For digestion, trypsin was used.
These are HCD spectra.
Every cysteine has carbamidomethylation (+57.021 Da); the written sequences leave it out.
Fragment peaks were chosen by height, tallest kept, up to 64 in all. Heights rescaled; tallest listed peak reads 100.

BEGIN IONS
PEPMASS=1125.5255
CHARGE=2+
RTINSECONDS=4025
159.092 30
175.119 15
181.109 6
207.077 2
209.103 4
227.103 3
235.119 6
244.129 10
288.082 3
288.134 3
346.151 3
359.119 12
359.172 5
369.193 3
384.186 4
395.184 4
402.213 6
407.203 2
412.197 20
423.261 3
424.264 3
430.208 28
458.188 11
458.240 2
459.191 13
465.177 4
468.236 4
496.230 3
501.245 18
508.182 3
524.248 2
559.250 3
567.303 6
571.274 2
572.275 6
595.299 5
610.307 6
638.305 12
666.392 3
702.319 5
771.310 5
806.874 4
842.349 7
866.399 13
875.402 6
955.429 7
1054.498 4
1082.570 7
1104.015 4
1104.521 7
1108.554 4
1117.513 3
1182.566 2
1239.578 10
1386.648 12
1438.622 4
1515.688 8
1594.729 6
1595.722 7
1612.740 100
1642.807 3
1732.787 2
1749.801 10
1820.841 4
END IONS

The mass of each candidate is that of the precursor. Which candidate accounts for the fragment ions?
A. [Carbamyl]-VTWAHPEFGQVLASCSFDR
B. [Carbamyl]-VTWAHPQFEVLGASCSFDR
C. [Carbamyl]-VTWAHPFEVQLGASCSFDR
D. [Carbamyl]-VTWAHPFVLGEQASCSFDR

Selected: A, [Carbamyl]-VTWAHPEFGQVLASCSFDR. Looking at matched b and y ions, we get 19 for A, 15 for B, 16 for C and 15 for D.

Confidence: high, 99%
What each peak is: 1612.740 y14 | 159.092 Imm-W | 430.208 b3 | 412.197 b3-H2O | 501.245 b4 | 175.119 y1 | 866.399 y15-H2O++ | 638.305 b5 | 1386.648 y12 | 1749.801 y15 | 1239.578 y11 | 244.129 b2 | 1515.688 y13 | 955.429 y8 | 842.349 y7 | 1595.722 y14-NH3 | 875.402 y15++ | 235.119 internal HP | 610.307 a5 | 181.109 internal AH-CO | 402.213 a3 | 1594.729 y14-H2O | 771.310 y6 | 359.172 internal TWA | 1054.498 y9 | 1820.841 y16 | 395.184 internal WAH | 209.103 internal AH | 806.874 y14++ | 288.134 internal TW | 559.250 internal PEFGQ | 227.103 internal PE | 496.230 internal TWAH | 524.248 y4 | 1732.787 y15-NH3 | 1182.566 y10